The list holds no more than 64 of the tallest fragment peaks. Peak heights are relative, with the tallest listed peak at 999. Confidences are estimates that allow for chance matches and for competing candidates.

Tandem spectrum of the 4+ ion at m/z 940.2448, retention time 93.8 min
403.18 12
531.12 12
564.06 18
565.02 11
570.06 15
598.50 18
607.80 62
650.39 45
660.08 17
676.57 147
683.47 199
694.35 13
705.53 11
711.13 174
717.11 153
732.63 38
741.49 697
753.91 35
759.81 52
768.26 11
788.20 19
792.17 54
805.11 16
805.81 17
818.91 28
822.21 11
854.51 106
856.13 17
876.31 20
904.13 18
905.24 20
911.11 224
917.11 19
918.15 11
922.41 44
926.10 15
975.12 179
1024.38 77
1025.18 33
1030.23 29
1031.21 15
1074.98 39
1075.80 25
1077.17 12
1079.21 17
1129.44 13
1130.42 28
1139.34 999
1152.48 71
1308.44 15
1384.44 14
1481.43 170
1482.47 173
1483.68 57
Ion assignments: 1481.43 (y_13) | 741.49 (y_13(2+)) | 1482.47 (y_27(2+)) | 676.57 (b_11(2+)) | 818.91 (b_14(2+)) | 854.51 (b_15(2+)) | 911.11 (b_16(2+)) | 975.12 (b_17(2+)) | 1024.38 (b_18(2+)) | 1139.34 (b_20(2+))
Best candidate: [+229.1629]-PLPADASEQGRPSTAIQVTQPPASVLEQEQVER
Match probability: 0.99
Modified residues: a TMT 6/10/11-plex tag on the N-terminus | Share of listed intensity explained: 64% | Backbone bonds with an ion: 8 of 32 | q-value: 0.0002 | From protein: Microtubule-associated protein 1A (Map1a, Q9QYR6) | Measured neutral mass: 3756.950 Da | Order not shown by the fragments: P1-A6, S7-R11, P12-T14, T19-Q20, P21-R33

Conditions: Taxonomy: Mus musculus. Proteolysis: trypsin. How were the ions fragmented? By CID. Fragments were measured at unit resolution, so match them within 0.5 m/z.